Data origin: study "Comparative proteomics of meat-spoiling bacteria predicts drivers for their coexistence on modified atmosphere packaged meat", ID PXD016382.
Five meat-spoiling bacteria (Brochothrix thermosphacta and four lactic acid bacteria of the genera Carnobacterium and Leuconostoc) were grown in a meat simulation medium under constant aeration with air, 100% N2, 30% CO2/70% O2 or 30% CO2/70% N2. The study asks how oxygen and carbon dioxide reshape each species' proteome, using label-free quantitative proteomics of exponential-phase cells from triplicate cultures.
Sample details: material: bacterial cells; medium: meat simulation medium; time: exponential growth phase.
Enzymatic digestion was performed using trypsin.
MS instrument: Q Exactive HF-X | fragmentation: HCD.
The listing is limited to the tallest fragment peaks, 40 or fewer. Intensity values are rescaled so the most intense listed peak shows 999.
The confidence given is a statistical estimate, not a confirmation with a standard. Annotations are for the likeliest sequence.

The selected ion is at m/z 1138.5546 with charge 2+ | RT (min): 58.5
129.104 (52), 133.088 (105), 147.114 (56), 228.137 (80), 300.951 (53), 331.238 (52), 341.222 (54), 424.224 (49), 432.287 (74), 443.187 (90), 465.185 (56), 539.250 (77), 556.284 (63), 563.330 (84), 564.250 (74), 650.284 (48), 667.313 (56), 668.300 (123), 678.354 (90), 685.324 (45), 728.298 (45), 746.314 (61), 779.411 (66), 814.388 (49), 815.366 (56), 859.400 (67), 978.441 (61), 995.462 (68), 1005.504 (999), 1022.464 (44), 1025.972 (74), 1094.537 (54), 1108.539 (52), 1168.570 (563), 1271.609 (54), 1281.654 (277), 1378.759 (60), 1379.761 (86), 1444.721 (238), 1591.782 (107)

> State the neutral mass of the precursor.
Taking the proton mass 1.00728 off the m/z and then multiplying by 2 gives 2275.095 Da.

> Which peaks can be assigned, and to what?
147.114 is y1, 331.238 is y3, 432.287 is y4, 563.330 is y5, 678.354 is y6, 779.411 is y7, 1005.504 is y9, 1168.570 is y10, 1281.654 is y11, 1444.721 is y12, 1591.782 is y13, 556.284 is b6, 685.324 is b7, 995.462 is b9, 1108.539 is b10, 1271.609 is b11, 129.104 is y1-18, 424.224 is b5-17, 539.250 is b6-17, 667.313 is b7-18, 668.300 is b7-17, 814.388 is b8-18, 815.366 is b8-17, 978.441 is b9-17

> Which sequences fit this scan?
LGVGNDEFYLYPETDMTAIK
Certainty: 99%
Also possible: none

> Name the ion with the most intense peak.
The signal at m/z 1005.504 corresponds to y9, namely the last 9 residues (PETDMTAIK), charge 1+.

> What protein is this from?
DNA repair protein RadA (radA, A0AB35G140, Leuconostoc gelidum), residues 139 to 158; it is shared, with other genes numbering 1.

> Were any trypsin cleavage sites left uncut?
None present.

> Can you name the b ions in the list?
b6, b7, b9, b10 and b11.